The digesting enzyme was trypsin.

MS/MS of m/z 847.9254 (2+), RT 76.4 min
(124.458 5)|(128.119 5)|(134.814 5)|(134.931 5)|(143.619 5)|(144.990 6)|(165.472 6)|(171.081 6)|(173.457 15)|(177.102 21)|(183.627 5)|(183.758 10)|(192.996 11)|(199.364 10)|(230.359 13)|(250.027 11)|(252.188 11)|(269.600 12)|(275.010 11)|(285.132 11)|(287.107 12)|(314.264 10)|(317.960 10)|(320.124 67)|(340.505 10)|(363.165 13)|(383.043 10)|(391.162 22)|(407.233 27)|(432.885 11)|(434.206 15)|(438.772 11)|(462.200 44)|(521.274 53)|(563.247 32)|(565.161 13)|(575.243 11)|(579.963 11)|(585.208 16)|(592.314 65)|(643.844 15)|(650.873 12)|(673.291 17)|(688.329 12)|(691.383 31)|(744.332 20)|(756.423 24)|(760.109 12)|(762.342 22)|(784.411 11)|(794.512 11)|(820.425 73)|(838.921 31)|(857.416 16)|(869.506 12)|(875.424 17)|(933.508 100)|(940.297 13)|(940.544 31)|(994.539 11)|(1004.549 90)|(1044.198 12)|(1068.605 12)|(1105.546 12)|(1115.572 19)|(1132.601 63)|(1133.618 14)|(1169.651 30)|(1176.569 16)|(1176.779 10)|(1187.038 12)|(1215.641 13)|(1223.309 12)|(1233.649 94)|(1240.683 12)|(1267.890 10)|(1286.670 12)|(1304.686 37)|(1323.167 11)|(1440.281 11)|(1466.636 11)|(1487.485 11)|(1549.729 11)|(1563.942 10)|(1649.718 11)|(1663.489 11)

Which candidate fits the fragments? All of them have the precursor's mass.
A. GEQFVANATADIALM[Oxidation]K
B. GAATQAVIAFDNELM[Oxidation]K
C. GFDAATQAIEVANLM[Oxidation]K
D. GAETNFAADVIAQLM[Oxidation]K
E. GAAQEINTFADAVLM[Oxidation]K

C - GFDAATQAIEVANLM[Oxidation]K. b and y ions matched in the spectrum: 3 for A, 1 for B, 16 for C, 4 for D and 1 for E.

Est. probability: 99%
Matched peaks: y3 at 407.233, y4 at 521.274, y5 at 592.314, y6 at 691.383, y7 at 820.425, y8 at 933.508, y9 at 1004.549, y10 at 1132.601, y11 at 1233.649, y12 at 1304.686, b3 at 320.124, b4 at 391.162, b5 at 462.200, b6 at 563.247, b8 at 762.342, b9 at 875.424, y7-CH4SO at 756.423, y8-CH4SO at 869.506, y9-CH4SO at 940.544, y10-CH4SO at 1068.605, y10-NH3 at 1115.572, y11-CH4SO at 1169.651, y11-H2O at 1215.641, y12-CH4SO at 1240.683, y12-H2O at 1286.670, y12-H2O++ at 643.844, b7-H2O at 673.291, b8-H2O at 744.332, b9-H2O at 857.416, a2 at 177.102, a4 at 363.165, a5 at 434.206, prec-H2O++ at 838.921